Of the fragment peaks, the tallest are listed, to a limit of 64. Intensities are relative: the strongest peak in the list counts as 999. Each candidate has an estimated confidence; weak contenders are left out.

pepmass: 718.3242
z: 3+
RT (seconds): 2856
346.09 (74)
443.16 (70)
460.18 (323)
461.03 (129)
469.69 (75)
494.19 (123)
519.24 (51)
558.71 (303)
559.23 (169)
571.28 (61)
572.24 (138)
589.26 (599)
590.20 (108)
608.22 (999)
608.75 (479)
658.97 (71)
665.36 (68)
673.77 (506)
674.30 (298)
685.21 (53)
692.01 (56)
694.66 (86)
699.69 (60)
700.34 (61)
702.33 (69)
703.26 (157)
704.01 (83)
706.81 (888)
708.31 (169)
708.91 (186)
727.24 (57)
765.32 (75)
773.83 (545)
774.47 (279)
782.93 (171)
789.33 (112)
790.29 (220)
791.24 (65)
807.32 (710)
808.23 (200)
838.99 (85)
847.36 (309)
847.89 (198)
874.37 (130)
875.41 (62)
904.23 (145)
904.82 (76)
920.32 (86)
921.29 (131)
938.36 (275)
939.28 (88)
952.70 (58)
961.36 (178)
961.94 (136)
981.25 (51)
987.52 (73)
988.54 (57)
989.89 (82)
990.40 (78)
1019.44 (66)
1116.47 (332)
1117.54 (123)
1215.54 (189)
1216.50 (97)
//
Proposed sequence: HNVDFNFLEVMSMENNGR (confident)
Monoisotopic mass: 2151.9466 Da; Error: +1.9 ppm; Bond coverage: 11 of 17; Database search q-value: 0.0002; Species: Homo sapiens; Termini: one end was not made by the enzyme
Matched peaks:
346.09 y3
460.18 y4
589.26 y5
807.32 y7
938.36 y8
469.69 y8^2
519.24 y9^2
727.24 b6
874.37 b7
987.52 b8
494.19 b8^2
1116.47 b9
558.71 b9^2
1215.54 b10
608.22 b10^2
673.77 b11^2
782.93 b13^2
847.36 b14^2
904.23 b15^2
961.36 b16^2
989.89 b17^2
443.16 y4-NH3
571.28 y5-H2O
572.24 y5-NH3
702.33 y6-H2O
703.26 y6-NH3
789.33 y7-H2O
790.29 y7-NH3
920.32 y8-H2O
921.29 y8-NH3
1019.44 y9-H2O
708.31 b12-H2O^2
773.83 b13-H2O^2
461.03 y4 M+1
590.20 y5 M+1
791.24 y7-NH3 M+1
808.23 y7 M+1
875.41 b7 M+1
939.28 y8 M+1
988.54 b8 M+1
1117.54 b9 M+1
1216.50 b10 M+1

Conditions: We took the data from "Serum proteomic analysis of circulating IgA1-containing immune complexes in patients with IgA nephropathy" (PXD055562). The sample was taken from Homo sapiens. Sample conditions: material: blood serum; extract: monomeric IgA1 fraction. Proteolysis: trypsin. Measurements were performed with LTQ Orbitrap Velos as the instrument. MS2 resolution: low (0.5 m/z tolerance).